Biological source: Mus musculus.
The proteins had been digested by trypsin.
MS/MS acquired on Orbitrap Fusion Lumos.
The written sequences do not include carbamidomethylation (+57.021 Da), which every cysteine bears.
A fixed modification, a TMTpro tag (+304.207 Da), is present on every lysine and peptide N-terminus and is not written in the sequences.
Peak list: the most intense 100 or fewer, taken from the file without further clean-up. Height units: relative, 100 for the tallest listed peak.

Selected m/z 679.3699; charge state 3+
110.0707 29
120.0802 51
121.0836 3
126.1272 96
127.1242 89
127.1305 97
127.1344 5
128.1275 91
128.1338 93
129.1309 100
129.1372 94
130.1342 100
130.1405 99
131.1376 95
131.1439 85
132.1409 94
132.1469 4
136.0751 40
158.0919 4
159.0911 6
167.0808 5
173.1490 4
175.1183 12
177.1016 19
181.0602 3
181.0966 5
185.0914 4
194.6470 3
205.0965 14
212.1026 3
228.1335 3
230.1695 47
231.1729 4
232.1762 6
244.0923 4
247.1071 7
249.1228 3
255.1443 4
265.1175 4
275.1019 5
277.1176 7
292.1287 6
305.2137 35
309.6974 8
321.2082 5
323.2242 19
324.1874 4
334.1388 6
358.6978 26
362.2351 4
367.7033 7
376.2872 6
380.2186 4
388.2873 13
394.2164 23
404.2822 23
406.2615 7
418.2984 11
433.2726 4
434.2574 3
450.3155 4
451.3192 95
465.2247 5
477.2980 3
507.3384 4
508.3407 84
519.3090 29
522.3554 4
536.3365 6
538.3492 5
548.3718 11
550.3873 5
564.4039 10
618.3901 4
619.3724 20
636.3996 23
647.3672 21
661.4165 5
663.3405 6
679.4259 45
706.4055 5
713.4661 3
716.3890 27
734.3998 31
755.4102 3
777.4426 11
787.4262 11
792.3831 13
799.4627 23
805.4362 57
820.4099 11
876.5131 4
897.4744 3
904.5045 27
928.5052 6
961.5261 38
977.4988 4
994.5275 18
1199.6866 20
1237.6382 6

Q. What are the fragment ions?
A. 451.3192 is y1, 508.3407 is y2, 636.3996 is y3, 799.4627 is y4, 928.5052 is y5, 404.2822 is b1, 519.3090 is b2, 647.3672 is b3, 734.3998 is b4, 805.4362 is b5, 904.5045 is b6, 961.5261 is b7, 1237.6382 is b9, 618.3901 is y3-H2O, 716.3890 is b4-H2O, 787.4262 is b5-H2O, 376.2872 is a1, 619.3724 is a3, 706.4055 is a4, 777.4426 is a5, 876.5131 is a6, 177.1016 is int(GF-CO), 205.0965 is int(GF), 228.1335 is int(AVG), 244.0923 is int(DQ), 249.1228 is int(FE-CO), 277.1176 is int(FE), 292.1287 is int(YQ), 334.1388 is int(GFE), 120.0802 is immonium F, 136.0751 is immonium Y, 305.2137 is tag ion, 126.1272 is tag reporter, 127.1242 is tag reporter, 127.1305 is tag reporter, 127.1344 is tag reporter, 128.1275 is tag reporter, 128.1338 is tag reporter, 129.1309 is tag reporter, 129.1372 is tag reporter, 130.1342 is tag reporter, 130.1405 is tag reporter, 131.1376 is tag reporter, 131.1439 is tag reporter, 132.1409 is tag reporter, 132.1469 is tag reporter, 121.0836 is immonium F isotope

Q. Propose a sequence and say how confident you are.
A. VDQSAVGFEYQGK
Probability correct: 99%